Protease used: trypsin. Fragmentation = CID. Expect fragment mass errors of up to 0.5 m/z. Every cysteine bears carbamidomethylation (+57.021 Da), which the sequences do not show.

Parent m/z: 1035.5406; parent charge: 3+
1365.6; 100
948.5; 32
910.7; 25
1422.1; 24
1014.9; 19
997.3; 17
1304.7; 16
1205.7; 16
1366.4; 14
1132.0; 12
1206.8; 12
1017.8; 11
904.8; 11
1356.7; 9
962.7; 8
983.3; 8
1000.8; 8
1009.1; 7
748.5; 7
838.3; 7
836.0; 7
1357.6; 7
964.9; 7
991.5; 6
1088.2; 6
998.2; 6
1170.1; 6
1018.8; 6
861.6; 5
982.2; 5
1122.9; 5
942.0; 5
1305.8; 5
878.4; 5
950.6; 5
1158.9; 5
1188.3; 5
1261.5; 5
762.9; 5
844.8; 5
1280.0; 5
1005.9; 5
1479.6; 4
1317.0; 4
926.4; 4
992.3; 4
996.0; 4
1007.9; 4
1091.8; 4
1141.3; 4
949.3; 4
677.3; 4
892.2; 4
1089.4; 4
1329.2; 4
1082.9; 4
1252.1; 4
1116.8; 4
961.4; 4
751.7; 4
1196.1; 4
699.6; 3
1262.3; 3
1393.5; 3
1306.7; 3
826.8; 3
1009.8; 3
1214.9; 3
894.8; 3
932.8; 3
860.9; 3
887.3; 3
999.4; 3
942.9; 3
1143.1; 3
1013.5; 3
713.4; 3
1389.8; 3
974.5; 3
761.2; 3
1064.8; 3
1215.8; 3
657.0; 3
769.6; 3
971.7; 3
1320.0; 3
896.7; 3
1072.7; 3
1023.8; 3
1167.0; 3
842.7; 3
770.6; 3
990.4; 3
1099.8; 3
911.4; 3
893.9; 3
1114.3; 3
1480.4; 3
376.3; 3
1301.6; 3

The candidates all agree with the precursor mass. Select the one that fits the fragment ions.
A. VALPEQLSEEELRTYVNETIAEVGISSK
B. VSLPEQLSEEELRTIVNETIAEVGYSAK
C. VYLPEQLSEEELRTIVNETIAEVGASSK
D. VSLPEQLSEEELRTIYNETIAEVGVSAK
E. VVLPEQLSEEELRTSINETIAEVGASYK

Selected: C, VYLPEQLSEEELRTIVNETIAEVGASSK. Series b and y, matched ions: 3 for A, 5 for B, 25 for C, 6 for D and 6 for E.

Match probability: 99%
Identified fragments: 376.3 b3, 748.5 y8, 861.6 y9, 904.8 y25-H2O^3+, 910.7 y25^3+, 948.5 y26^3+, 962.7 y10, 1014.9 y19-H2O^2+, 1091.8 y11, 1132.0 y21^2+, 1205.7 y12, 1206.8 y12 isotope, 1304.7 y13, 1305.8 y13 isotope, 1365.6 y25^2+, 1422.1 y26^2+